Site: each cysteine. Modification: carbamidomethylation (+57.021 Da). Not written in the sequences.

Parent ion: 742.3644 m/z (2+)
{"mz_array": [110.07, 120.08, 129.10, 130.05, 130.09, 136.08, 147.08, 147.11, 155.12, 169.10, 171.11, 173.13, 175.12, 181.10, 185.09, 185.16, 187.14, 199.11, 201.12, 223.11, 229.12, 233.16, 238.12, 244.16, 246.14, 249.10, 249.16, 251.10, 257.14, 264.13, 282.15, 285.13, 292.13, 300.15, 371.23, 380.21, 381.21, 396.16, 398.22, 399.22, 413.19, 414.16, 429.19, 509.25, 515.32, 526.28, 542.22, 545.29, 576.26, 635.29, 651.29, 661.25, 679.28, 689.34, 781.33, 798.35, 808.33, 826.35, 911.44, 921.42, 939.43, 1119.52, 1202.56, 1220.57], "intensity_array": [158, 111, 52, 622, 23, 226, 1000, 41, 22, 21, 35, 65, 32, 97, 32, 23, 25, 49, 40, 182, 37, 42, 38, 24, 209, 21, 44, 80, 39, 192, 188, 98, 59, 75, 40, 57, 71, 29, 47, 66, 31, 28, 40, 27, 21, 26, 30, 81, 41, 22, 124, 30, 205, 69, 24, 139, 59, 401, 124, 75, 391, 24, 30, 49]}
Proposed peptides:
* SYYQHFLPTTVQ, 0.99
Mods: none
Calculated monoisotopic mass: 1482.7143 Da
Bond coverage: 7 of 11
Stretches of unproven order: S1-Y2, Y3-Q4, P8-T10
Fragment assignments: y1 147.08 | y1-NH3 130.05 | b6 826.35 | b7 939.43 | immonium Y 136.08 | y2 246.14 | b5 679.28 | int YQ-CO 264.13 | int PTT-H2O 282.15 | a2 223.11 | immonium H 110.07 | a6 798.35 | a7 911.44 | a5 651.29 | immonium F 120.08 | int HF 285.13 | int PT-H2O 181.10 | y5 545.29 | b2 251.10 | b7-H2O 921.42 | int PTT 300.15 | int PTTV 399.22 | int TV-CO 173.13 | int YQ 292.13 | b6-H2O 808.33 | int PT 199.11 | b10-H2O 1220.57 | int HFL 398.22 | int YQHF 576.26 | int YQH 429.19 | int TV 201.12 | int HF-CO 257.14 | y2-NH3 229.12 | int PT-CO 171.11 | int QHF 413.19 | b4 542.22 | int QHFL 526.28 | b9-H2O 1119.52

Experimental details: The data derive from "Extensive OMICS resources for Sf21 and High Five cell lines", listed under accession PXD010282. Species in the dataset: Spodoptera frugiperda and Trichoplusia ni. Protein digestion was performed with trypsin. Note that fragments of known charge are reported as if singly charged.